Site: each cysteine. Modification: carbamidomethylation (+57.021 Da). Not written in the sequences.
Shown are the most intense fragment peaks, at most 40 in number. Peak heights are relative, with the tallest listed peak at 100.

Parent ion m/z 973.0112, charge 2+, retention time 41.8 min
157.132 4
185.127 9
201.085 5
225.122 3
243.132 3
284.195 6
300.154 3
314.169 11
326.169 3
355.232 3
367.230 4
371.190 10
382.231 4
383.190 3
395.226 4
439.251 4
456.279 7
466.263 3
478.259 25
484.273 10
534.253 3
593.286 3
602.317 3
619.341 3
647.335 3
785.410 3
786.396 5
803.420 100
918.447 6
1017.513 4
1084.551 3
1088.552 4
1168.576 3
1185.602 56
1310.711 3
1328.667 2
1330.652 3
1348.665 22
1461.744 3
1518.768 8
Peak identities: 478.259 y4; 593.286 y5 +D; 803.420 y7 +PL; 918.447 y8 +D; 1017.513 y9 +V; 1088.552 y10 +A; 1185.602 y11 +P; 1348.665 y12 +Y; 1461.744 y13 +I; 1518.768 y14 +G; 185.127 b2 +IA; 314.169 b3 +E; 484.273 b5 +LG; 785.410 y7-H2O; 786.396 y7-NH3; 1168.576 y11-NH3; 1330.652 y12-H2O; 466.263 b5-H2O; 157.132 a2; 456.279 a5; 201.085 internal AE; 225.122 internal EL-H2O; 243.132 internal EL; 284.195 internal LGI; 300.154 internal ELG; 326.169 internal DPL; 371.190 internal AELG; 383.190 internal PAVD
Suggested sequence: IAELGIYPAVDPLDSTSR[Dimethyl]
Posterior probability: 85%
Modified residues: dimethylation on R18
Molecular formula: C87H141N21O29
Explained intensity: 89%
Bonds covered: 12 of 17
From protein: ATP synthase subunit beta (atpD, A5FLS1)
Species: Flavobacterium johnsoniae
Observed mass: 1944.008 Da
Stretches of unproven order: I1-A2, P12-L13, S15-R18

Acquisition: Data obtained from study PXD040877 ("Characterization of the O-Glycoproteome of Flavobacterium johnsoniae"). Sample species: Flavobacterium johnsoniae UW101. Sample details: strain: UW101; material: soluble fraction; extract: SDS-PAGE gel bands, trypsin digest. Protease: trypsin. The instrument used was Orbitrap Fusion Lumos.